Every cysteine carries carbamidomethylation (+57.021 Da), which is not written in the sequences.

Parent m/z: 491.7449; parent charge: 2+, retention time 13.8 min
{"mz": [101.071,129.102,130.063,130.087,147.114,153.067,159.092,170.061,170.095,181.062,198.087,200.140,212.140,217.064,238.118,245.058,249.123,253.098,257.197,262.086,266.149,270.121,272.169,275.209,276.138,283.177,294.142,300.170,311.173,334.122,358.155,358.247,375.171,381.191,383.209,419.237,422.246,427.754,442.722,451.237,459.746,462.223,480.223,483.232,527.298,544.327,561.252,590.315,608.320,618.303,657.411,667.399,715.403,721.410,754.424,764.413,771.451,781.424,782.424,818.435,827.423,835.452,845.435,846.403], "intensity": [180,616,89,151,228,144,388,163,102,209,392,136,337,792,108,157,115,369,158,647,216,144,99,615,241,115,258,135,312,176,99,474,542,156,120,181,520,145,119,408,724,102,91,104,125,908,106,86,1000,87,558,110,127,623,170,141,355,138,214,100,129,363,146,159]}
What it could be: {"M(ox)NLWM(ox)KK": "99%"}
Mods: oxidation on M1 and oxidation on M5 | Monoisotopic mass: 981.4776 Da | Precursor mass error: -2.4 ppm | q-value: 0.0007 | Precursor neutral mass: 981.475 Da
Labelled peaks:
y4 608.320
y4-64 544.327
p-64^2 459.746
b2 262.086
y5 721.410
y1-18 129.102
y2 275.209
y5-64 657.411
b3 375.171
y3 422.246
y3-64 358.247
b2-64 198.087
imm. W 159.092
y6 835.452
y6-64 771.451
b3-64 311.173
y1 147.114
y2-18 257.197
b2-17 245.058
y1-17 130.087
b4 561.252
p-17^2 483.232
y6-17 818.435
y4-18 590.315

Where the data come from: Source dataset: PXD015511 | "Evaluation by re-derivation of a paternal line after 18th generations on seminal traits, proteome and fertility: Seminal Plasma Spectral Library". Taxonomy: Oryctolagus cuniculus. The sample: strain: paternal line R; material: seminal plasma; extract: 1D SDS-PAGE gel slices, in-gel trypsin digest. Cleaved with trypsin. Measured on TripleTOF 5600.